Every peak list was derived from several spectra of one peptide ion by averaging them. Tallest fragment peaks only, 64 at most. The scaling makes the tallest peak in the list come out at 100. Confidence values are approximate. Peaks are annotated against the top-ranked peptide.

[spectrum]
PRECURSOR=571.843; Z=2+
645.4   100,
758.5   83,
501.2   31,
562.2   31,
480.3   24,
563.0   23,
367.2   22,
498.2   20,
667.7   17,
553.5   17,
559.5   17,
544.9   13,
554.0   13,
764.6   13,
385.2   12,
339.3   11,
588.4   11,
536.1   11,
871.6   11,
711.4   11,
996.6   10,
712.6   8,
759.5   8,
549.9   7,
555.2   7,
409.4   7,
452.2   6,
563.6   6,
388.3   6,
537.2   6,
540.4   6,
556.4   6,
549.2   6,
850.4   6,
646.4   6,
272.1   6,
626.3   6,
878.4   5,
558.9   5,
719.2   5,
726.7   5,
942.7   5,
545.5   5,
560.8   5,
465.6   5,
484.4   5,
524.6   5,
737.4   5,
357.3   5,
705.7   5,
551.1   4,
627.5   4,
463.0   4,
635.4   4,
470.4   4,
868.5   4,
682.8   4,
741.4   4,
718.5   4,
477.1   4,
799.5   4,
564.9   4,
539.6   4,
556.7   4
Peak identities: 388.3 y3 +LQK; 501.2 y4 +I; 588.4 y5 +S; 645.4 y6 +G; 758.5 y7 +I; 871.6 y8 +I; 942.7 y9 +A; 272.1 b3 +EAA; 385.2 b4 +I; 498.2 b5 +I; 868.5 b9; 996.6 b10 +Q; 484.4 y4-17; 367.2 b4-18; 480.3 b5-18; 737.4 b8-18; 357.3 a4; 646.4 y6 iso1; 759.5 y7 iso1
Best match: EAAIIGSILQK [99%]
Modified residues: none; Formula: C51H91N13O16; Theoretical neutral mass: 1141.6707 Da; Source protein: Uncharacterized protein C13G1.09 (SPBC13G1.09, O60071); Location: 316-326; Organism: Schizosaccharomyces pombe; Residues whose order the peaks leave open: E1-A2

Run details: The sample was obtained from Schizosaccharomyces pombe. Precursors were fragmented using CID. Fragment tolerance: 0.5 m/z.